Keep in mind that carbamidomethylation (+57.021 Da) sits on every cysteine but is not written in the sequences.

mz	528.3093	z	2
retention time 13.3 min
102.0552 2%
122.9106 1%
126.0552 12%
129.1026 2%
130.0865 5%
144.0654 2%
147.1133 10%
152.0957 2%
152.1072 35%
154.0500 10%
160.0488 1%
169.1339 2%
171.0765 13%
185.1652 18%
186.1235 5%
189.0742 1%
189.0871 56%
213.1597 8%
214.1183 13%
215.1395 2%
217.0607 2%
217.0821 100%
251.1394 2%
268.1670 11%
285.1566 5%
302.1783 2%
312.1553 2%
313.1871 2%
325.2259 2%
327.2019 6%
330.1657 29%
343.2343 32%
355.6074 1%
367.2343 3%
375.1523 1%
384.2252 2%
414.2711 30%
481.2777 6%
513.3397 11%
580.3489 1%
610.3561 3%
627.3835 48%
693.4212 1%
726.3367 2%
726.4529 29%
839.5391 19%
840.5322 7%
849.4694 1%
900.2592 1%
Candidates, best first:
1. SELVNVAK(cr)K (confident)
Mods: crotonylation on K8 | Mass error: +1.7 ppm | Bond coverage: 7 of 8 | Protein's organism: Escherichia coli | Observed mass: 1054.604 Da | Residues the ladder does not order: S1-E2
Explained peaks: 147.1133 y1; 343.2343 y2; 414.2711 y3; 513.3397 y4; 627.3835 y5; 726.4529 y6; 839.5391 y7; 217.0821 b2; 330.1657 b3; 129.1026 y1-H2O; 130.0865 y1-NH3; 325.2259 y2-H2O; 610.3561 y5-NH3; 312.1553 b3-H2O; 189.0871 a2; 185.1652 LV-CO internal; 186.1235 VN-CO internal; 213.1597 LV internal; 214.1183 VN internal; 268.1670 AK(cr) internal; 285.1566 NVA internal; 313.1871 VNV internal; 327.2019 LVN internal; 367.2343 VAK(cr) internal; 384.2252 VNVA internal; 481.2777 NVAK(cr) internal; 102.0552 immonium E

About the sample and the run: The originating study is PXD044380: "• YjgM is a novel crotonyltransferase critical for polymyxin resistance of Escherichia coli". Sample organism: Escherichia coli. Sample details: material: whole-cell protein; genotype: wild type; extract: crotonyl-lysine peptide enrichment. Enzyme: trypsin. MS2 spectra: HCD, acquired on Q Exactive.